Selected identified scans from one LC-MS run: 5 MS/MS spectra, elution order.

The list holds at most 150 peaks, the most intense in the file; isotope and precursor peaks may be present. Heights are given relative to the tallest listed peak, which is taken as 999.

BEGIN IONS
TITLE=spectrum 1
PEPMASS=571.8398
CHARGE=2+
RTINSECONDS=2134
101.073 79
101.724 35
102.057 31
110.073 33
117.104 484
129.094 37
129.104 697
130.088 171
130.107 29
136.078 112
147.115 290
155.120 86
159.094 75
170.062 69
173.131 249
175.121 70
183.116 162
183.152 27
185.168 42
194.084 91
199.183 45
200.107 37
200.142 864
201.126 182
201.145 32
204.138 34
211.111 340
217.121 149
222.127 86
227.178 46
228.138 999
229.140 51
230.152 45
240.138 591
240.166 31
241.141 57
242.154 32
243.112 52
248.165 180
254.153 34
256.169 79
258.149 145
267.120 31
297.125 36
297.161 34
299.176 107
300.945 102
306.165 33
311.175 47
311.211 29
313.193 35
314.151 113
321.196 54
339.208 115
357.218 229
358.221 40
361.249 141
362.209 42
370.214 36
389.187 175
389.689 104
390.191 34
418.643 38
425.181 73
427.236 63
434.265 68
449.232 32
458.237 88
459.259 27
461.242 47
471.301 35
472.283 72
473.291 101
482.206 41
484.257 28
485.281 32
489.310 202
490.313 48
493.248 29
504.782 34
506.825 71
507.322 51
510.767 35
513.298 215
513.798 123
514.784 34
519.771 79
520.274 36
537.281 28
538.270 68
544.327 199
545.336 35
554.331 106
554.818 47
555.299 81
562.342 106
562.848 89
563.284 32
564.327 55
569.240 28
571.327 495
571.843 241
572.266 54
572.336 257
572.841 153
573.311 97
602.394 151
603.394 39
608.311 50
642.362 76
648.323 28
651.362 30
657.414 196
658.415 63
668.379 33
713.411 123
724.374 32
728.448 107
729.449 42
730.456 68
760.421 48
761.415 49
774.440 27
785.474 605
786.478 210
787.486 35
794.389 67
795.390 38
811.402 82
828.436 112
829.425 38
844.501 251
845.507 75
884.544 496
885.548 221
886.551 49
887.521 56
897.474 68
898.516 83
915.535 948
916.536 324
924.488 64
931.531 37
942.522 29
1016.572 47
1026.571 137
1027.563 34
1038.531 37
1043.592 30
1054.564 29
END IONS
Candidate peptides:
1. VQANQIQLTK	0.99
Formula: C49H87N15O16 | Error: +17.1 ppm | Matched intensity: 42% | Cleavages seen: 9 of 9 | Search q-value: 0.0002 | Order not shown by the fragments: none
Interpreted peaks:
147.115,y1
248.165,y2
361.249,y3
489.310,y4
602.394,y5
730.456,y6
844.501,y7
915.535,y8
1043.592,y9
228.138,b2
299.176,b3
129.104,y1-H2O
130.088,y1-NH3
230.152,y2-H2O
471.301,y4-H2O
472.283,y4-NH3
357.218,y6-NH3^2
898.516,y8-NH3
1026.571,y9-NH3
513.298,y9-H2O^2
211.111,b2-NH3
200.142,a2
200.107,internal-QA
242.154,internal-QI
243.112,internal-NQ
314.151,internal-QAN
370.214,internal-QIQ
427.236,internal-ANQI
484.257,internal-NQIQ
101.073,imm. Q
130.107,y1-H2O iso1
201.145,a2 iso1
229.140,b2 iso1
490.313,y4 iso1
513.798,y9-H2O^2 iso1
603.394,y5 iso1
845.507,y7 iso1
916.536,y8 iso1
Apparently also in the isolation window: EKVGALAANIR, 2+, precursor 571.35. Ions: y1 175.121, b2 258.149, y4 473.291, b5 485.281, y5 544.327, y6 657.414, y7 728.448, y8 785.474, y9 884.544

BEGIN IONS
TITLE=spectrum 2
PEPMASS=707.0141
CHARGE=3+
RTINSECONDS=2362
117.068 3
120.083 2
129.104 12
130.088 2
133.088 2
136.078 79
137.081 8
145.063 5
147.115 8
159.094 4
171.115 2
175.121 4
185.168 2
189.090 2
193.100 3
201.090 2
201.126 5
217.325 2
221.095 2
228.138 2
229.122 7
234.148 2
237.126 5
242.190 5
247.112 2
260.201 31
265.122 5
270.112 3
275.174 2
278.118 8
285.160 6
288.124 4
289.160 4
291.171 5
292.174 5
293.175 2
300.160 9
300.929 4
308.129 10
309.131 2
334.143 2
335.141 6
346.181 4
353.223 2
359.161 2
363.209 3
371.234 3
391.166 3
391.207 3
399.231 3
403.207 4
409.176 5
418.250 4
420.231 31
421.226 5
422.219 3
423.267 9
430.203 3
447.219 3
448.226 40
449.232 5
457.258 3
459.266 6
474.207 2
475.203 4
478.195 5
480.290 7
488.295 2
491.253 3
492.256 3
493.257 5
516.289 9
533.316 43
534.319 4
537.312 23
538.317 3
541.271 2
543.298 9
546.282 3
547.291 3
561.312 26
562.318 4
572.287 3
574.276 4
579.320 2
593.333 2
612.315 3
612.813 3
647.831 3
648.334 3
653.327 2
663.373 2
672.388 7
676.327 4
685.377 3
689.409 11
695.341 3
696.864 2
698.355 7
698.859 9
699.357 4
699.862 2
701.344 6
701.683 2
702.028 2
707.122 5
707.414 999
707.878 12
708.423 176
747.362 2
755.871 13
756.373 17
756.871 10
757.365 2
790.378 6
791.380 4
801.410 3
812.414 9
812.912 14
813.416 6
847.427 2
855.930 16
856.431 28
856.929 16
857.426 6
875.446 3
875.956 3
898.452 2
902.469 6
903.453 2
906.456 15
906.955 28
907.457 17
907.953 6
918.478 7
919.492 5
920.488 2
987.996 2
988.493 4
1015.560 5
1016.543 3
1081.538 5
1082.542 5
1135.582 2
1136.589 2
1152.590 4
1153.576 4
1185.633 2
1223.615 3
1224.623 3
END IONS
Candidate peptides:
1. SGYTSIDTAAAYKNEESVGR	0.99
Formula: C89H139N25O35 | Error: +16.0 ppm | Matched intensity: 20% | Cleavages seen: 16 of 19 | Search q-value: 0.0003 | Order not shown by the fragments: S1-G2, S17-G19
Interpreted peaks:
175.121,y1
418.250,y4
547.291,y5
676.327,y6
790.378,y7
918.478,y8
1081.538,y9
541.271,y9^2
1152.590,y10
1223.615,y11
612.315,y11^2
647.831,y12^2
698.355,y13^2
755.871,y14^2
812.414,y15^2
855.930,y16^2
906.456,y17^2
987.996,y18^2
145.063,b2
308.129,b3
409.176,b4
747.362,y14-NH3^2
847.427,y16-NH3^2
391.166,b4-H2O
478.195,b5-H2O
117.068,a2
701.344,p-NH3^3
270.112,internal-DTA-H2O
288.124,internal-DTA
359.161,internal-DTAA
363.209,internal-AYK
136.078,imm. Y
137.081,imm. Y iso1
309.131,b3 iso1
612.813,y11^2 iso1
648.334,y12^2 iso1
698.859,y13^2 iso1
699.357,y13^2 iso2
699.862,y13^2 iso3
701.683,p-NH3^3 iso1
756.373,y14^2 iso1
756.871,y14^2 iso2
791.380,y7 iso1
812.912,y15^2 iso1
813.416,y15^2 iso2
856.431,y16^2 iso1
856.929,y16^2 iso2
857.426,y16^2 iso3
906.955,y17^2 iso1
907.457,y17^2 iso2
907.953,y17^2 iso3
988.493,y18^2 iso1
1082.542,y9 iso1
1224.623,y11 iso1

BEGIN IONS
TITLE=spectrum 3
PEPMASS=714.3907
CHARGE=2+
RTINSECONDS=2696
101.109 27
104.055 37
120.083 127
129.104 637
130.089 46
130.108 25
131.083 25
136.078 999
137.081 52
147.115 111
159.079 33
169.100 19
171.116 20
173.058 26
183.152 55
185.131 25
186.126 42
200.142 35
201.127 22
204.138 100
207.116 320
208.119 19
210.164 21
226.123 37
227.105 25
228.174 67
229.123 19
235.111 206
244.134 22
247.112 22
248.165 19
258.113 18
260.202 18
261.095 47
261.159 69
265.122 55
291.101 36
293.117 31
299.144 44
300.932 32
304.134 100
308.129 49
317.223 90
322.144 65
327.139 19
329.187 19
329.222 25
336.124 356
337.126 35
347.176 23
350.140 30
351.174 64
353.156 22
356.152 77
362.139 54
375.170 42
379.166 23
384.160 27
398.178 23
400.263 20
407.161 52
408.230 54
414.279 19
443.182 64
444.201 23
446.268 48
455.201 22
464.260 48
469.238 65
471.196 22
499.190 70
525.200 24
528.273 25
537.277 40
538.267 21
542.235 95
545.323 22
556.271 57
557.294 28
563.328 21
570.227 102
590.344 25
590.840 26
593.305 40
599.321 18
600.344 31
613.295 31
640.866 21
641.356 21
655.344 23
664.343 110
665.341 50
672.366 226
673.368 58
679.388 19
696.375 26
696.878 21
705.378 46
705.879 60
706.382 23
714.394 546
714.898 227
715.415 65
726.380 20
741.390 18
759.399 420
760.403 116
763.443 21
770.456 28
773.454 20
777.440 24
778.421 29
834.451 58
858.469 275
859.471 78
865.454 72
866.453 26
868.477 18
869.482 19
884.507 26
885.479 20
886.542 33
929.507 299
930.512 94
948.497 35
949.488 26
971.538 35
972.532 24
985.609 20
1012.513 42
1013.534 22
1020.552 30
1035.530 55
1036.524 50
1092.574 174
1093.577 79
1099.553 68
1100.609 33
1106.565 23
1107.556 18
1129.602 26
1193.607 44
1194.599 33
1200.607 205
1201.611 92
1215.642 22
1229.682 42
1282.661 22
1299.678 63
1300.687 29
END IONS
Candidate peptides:
1. KVTSFSLQEFNK	0.90
Formula: C65H102N16O20 | Error: +14.8 ppm | Matched intensity: 27% | Cleavages seen: 10 of 11 | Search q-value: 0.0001 | Order not shown by the fragments: S4-F5
Interpreted peaks:
147.115,y1
261.159,y2
408.230,y3
537.277,y4
778.421,y6
865.454,y7
1099.553,y9
1200.607,y10
1299.678,y11
228.174,b2
329.222,b3
563.328,b5
763.443,b7
1020.552,b9
129.104,y1-H2O
130.089,y1-NH3
244.134,y2-NH3
1282.661,y11-NH3
210.164,b2-H2O
101.109,a1
705.879,p-NH3^2
714.394,p^2
120.083,imm. F
130.108,y1-H2O iso1
706.382,p-NH3^2 iso1
714.898,p^2 iso1
866.453,y7 iso1
1201.611,y10 iso1
1300.687,y11 iso1
Apparently also in the isolation window: DGYYAVSPEEIGK, 2+, precursor 714.35. Ions: b2 173.058, y2 204.138, y3 317.223, b3 336.124, y4 446.268, b4 499.190, b5 570.227, y6 672.366, y7 759.399, y8 858.469, y9 929.507, y10 1092.574

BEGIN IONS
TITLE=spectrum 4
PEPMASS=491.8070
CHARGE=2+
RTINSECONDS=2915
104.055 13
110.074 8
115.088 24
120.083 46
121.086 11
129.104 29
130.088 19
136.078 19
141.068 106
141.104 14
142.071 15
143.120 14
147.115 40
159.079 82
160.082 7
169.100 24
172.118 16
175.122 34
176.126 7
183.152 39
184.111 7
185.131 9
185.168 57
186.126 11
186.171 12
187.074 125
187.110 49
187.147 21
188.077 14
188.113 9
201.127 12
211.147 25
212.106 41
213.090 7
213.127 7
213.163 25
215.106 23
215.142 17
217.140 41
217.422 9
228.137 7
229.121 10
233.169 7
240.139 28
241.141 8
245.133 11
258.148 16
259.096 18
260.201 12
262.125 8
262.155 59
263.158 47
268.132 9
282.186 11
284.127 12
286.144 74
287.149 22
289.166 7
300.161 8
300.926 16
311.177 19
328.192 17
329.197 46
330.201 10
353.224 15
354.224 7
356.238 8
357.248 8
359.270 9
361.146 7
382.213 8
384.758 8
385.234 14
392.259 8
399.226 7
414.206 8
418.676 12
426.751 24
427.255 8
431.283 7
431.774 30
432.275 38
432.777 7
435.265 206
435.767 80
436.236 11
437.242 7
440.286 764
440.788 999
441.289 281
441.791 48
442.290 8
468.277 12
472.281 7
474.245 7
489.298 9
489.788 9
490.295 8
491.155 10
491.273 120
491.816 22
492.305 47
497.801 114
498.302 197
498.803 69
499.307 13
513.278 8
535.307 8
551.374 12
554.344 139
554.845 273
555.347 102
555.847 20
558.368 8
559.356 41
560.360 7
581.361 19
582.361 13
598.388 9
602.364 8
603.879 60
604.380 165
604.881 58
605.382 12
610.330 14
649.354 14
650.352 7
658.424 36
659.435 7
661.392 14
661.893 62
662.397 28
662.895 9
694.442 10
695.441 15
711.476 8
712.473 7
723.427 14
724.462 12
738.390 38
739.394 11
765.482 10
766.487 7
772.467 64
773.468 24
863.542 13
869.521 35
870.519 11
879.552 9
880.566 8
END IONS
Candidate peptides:
1. LPNVAEVIK	0.90
Formula: C45H79N11O13 | Error: +13.8 ppm | Matched intensity: 11% | Cleavages seen: 7 of 8 | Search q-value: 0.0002 | Order not shown by the fragments: A5-E6
Interpreted peaks:
147.115,y1
260.201,y2
359.270,y3
559.356,y5
658.424,y6
772.467,y7
869.521,y8
435.265,y8^2
211.147,b2
129.104,y1-H2O
130.088,y1-NH3
426.751,y8-NH3^2
183.152,a2
427.255,y8-NH3^2 iso1
435.767,y8^2 iso1
560.360,y5 iso1
773.468,y7 iso1
870.519,y8 iso1

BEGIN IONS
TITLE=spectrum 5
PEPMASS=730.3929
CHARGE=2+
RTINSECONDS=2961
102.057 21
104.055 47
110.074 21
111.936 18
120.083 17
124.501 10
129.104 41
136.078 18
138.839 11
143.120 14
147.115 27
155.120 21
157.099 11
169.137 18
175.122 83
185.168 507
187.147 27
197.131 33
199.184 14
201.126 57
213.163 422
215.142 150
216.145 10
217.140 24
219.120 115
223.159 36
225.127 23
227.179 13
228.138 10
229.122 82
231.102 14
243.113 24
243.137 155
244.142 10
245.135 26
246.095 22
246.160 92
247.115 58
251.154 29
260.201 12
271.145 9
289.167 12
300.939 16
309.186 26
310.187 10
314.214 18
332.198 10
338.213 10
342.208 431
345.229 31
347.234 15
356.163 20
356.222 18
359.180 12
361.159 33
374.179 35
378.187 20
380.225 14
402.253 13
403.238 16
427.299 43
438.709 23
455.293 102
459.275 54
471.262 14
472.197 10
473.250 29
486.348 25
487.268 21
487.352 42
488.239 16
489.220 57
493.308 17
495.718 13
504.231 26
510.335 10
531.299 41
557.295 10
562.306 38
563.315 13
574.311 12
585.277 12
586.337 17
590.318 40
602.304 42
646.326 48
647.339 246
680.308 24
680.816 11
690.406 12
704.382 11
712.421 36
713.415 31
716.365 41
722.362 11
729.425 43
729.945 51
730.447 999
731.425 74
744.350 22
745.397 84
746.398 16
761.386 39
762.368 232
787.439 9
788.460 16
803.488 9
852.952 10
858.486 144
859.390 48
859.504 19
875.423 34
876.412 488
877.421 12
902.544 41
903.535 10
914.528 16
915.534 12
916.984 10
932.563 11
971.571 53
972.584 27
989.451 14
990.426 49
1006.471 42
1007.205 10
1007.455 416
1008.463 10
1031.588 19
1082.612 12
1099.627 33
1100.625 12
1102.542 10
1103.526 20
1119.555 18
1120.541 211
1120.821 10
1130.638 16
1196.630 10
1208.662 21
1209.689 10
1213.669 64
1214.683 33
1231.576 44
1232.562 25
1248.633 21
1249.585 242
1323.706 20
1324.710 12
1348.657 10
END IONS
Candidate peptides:
1. M(ox)VNQIIVDELNR	0.90
Formula: C61H106N18O21S | Error: +14.5 ppm | Matched intensity: 13% | Cleavages seen: 10 of 11 | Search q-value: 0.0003 | From protein: Aspartyl/glutamyl-tRNA(Asn/Gln) amidotransferase subunit B (gatB, A0A1D2LXJ6) | Order not shown by the fragments: M1-V2
Interpreted peaks:
175.122,y1
289.167,y2
402.253,y3
531.299,y4
646.326,y5
745.397,y6
858.486,y7
971.571,y8
1099.627,y9
1213.669,y10
247.115,b2
361.159,b3
489.220,b4
602.304,b5
472.197,b4-NH3
585.277,b5-NH3
219.120,a2
574.311,a5
102.057,imm. E
104.055,imm. M
746.398,y6 iso1
1100.625,y9 iso1
1214.683,y10 iso1
Apparently also in the isolation window: ELIEENSDINVQLKPNFGK, 3+, precursor 729.73. Ions: y1 147.115, b2 243.137, b3 356.222, y5 562.306, y6 690.406, y7 803.488

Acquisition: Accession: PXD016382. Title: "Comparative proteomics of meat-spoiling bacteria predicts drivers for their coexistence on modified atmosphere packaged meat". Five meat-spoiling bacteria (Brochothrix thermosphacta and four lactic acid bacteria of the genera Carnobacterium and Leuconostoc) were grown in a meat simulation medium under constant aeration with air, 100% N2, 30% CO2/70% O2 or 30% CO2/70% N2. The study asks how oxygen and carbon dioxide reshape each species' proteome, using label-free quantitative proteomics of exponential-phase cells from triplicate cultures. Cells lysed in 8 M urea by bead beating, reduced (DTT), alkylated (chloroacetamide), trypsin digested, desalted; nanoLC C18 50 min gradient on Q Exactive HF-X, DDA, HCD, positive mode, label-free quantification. The sample was digested using trypsin. Instrument: Q Exactive HF-X; fragmentation: HCD.